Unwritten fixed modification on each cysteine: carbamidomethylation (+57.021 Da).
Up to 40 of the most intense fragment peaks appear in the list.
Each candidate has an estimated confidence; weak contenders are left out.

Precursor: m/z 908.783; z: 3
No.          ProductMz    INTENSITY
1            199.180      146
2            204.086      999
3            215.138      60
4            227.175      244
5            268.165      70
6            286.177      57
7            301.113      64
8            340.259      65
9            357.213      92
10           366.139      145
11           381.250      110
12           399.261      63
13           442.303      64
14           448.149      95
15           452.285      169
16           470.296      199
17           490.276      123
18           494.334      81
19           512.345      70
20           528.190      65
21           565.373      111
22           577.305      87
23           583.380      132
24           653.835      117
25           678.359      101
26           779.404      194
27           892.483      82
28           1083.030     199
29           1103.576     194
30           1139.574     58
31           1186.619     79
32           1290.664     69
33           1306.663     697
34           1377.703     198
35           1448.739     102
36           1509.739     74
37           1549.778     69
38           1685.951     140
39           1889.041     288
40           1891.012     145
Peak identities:
ox HexNAc: 204.086
Y1: 1889.041
b(2): 227.175
y(10): 1103.576
y(7): 779.404
a(2): 199.180
ox HexHexNAc: 366.139
Y0: 1685.951
b(6): 583.380
y(4): 490.276
b(6)-H2O: 565.373
y(6): 678.359
int LTAA: 357.213
y(5): 577.305
y(8): 892.483
b(5)-H2O: 494.334
b(5): 512.345
int LTA-H2O: 268.165
ox Hex2HexNAc: 528.190
b(3): 340.259
int LLTA: 399.261
int LT: 215.138
int LTA: 286.177
Rank 1: LLLTAAPNLTTSPAFR carrying about 1038 Da of N-glycan of unsettled composition - high
Observed mass: 2723.327 Da

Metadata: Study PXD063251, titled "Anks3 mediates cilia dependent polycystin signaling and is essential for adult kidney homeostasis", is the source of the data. Sample source (organism): Mus musculus. Sample details: strain: Pkd1 flox/flox; Pax8rtTA; TetOCre; material: primary kidney cell culture; extract: anti-Anks3 immunoprecipitate, 75 kDa gel band. Digestion: trypsin. What were the spectra measured on? Q Exactive Plus.